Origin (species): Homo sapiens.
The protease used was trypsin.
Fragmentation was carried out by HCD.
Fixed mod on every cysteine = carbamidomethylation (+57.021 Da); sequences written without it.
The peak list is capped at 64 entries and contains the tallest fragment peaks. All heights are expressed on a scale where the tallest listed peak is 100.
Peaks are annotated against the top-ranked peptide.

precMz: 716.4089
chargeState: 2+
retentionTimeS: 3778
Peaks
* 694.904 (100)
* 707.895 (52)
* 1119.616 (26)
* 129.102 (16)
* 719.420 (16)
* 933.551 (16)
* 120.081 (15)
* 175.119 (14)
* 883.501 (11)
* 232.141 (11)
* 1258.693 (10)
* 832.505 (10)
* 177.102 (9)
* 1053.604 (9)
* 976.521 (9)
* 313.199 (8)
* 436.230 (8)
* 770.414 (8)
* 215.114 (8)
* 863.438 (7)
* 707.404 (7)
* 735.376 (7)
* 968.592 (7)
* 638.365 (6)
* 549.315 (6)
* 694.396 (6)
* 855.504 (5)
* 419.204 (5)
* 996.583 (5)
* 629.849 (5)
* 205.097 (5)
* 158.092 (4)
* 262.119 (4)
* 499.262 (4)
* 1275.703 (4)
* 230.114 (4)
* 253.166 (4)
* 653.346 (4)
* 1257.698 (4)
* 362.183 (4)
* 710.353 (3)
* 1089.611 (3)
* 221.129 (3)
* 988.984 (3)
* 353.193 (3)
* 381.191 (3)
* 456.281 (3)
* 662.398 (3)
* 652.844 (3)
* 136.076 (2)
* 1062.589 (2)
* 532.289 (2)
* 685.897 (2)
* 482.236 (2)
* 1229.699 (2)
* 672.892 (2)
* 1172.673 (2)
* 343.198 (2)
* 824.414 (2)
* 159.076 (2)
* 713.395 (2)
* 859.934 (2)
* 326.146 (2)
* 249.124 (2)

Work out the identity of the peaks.
120.081 [imm F], 129.102 [a1], 158.092 [y1-NH3], 175.119 [y1], 177.102 [int. GF-CO], 205.097 [int. GF], 215.114 [y2-NH3], 232.141 [y2], 262.119 [int. GFG], 313.199 [b2], 353.193 [b3-NH3], 362.183 [y3-NH3], 419.204 [y4-NH3], 436.230 [y4], 482.236 [b4-NH3], 499.262 [b4], 532.289 [y5-NH3], 549.315 [y5], 629.849 [y12-NH3 2+], 638.365 [y12 2+], 662.398 [y6], 707.404 [prec-H2O 2+], 707.895 [prec-NH3 2+], 713.395 [b6], 719.420 [y7], 770.414 [b7], 832.505 [y8], 855.504 [a8], 883.501 [b8], 933.551 [y9], 968.592 [a9], 996.583 [b9], 1053.604 [b10], 1062.589 [y10], 1119.616 [y11], 1229.699 [a12], 1257.698 [b12], 1258.693 [y12-NH3]

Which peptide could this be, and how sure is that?
[+43.0058]-IRGETLGLIGFGR 99%